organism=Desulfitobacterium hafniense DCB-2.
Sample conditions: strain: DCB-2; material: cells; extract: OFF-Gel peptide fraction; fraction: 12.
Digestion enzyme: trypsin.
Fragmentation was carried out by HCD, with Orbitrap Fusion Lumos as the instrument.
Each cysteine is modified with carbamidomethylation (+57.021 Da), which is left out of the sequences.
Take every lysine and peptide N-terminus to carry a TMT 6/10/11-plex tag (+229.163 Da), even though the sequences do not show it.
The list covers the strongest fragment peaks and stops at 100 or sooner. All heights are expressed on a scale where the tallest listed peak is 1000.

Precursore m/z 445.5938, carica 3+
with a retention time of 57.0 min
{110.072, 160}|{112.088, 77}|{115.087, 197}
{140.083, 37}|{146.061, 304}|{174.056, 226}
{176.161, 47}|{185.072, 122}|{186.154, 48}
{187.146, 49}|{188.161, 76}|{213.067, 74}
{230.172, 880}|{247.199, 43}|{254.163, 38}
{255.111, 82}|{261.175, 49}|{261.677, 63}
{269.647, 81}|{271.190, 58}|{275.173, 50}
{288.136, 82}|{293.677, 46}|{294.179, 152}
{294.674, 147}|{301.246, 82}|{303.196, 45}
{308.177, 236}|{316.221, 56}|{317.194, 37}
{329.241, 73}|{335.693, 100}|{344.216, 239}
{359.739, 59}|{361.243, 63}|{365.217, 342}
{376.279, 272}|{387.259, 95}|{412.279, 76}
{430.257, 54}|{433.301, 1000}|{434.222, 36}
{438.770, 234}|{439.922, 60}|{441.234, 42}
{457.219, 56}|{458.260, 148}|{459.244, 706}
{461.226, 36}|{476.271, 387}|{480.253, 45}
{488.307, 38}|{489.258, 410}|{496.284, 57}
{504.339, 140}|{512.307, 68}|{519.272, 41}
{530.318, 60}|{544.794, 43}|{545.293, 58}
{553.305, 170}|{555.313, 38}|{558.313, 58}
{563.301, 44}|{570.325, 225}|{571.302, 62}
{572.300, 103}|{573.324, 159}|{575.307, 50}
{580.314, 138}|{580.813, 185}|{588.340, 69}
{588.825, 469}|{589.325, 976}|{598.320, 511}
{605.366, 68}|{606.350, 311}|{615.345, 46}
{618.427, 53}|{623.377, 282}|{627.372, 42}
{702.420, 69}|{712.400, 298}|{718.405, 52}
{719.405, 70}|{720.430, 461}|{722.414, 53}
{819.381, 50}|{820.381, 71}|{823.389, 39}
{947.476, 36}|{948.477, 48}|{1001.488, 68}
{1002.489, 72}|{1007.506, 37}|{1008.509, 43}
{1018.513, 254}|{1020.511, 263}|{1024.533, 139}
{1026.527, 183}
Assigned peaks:
112.088	imm(R-NH3)
230.172	tag ion
308.177	b(3)^2+
316.221	a(1)
344.216	b(1)
376.279	y(1)
430.257	y(5)-NH3^2+
433.301	y(2)
438.770	y(5)^2+
439.922	precursor-NH3^3+
441.234	b(2)-H2O
459.244	b(2)
480.253	b(6)^2+
496.284	y(6)^2+
598.320	b(3)-NH3
605.366	y(3)-H2O
606.350	y(3)-NH3
615.345	b(3)
623.377	y(3)
702.420	y(4)-H2O
712.400	b(4)
720.430	y(4)
Match: NDRPW(+3.99)GK (90%)
Elemental formula: C53[13C]8H97N15[15N]2O16 | Theoretical neutral mass: 1333.7508 Da | Precursor mass error: +6.5 ppm | Intensity explained: 40% | Backbone bonds with an ion: 6 of 6 | Source protein: Cephalosporin hydroxylase (Dhaf_4184, B8FTV0) | Taxon: Desulfitobacterium hafniense | Neutral mass: 1333.760 Da | Order not shown by the fragments: none